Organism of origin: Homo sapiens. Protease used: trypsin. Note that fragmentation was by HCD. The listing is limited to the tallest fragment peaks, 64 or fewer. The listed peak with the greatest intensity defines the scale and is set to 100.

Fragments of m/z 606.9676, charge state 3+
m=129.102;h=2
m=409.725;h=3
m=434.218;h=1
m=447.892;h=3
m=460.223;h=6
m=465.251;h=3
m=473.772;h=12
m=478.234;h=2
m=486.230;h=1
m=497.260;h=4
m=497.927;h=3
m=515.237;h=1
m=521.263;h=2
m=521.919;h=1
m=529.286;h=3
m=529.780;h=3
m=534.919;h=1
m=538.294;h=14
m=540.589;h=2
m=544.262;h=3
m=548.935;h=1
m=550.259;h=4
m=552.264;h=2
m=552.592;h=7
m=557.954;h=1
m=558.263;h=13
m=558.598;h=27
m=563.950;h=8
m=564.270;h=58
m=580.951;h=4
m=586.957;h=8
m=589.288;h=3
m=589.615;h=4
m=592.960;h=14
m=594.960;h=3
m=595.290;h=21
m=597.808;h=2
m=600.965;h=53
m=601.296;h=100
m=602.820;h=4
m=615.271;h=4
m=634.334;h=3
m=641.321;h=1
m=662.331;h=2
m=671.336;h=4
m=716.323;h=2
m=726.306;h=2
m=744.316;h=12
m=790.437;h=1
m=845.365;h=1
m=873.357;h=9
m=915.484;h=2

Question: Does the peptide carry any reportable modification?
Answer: None.

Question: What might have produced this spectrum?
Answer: EAEREEERRREMAK
Match probability: 0.99

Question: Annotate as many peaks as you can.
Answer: 601.296 = precursor-NH3+++; 600.965 = precursor-H2O+++; 538.294 = y8++; 473.772 = y7++; 744.316 = b6+; 873.357 = b7+; 563.950 = y13+++; 460.223 = y4-H2O+; 497.260 = y11+++; 615.271 = b5+; 602.820 = y9++; 671.336 = b10++; 529.286 = y8-H2O++; 529.780 = y8-NH3++; 634.334 = y5+; 716.323 = a6+; 478.234 = y4+; 726.306 = b6-H2O+; 129.102 = y1-H2O+; 662.331 = b10-H2O++; 486.230 = b4+; 515.237 = b8++; 845.365 = a7+; 790.437 = y6+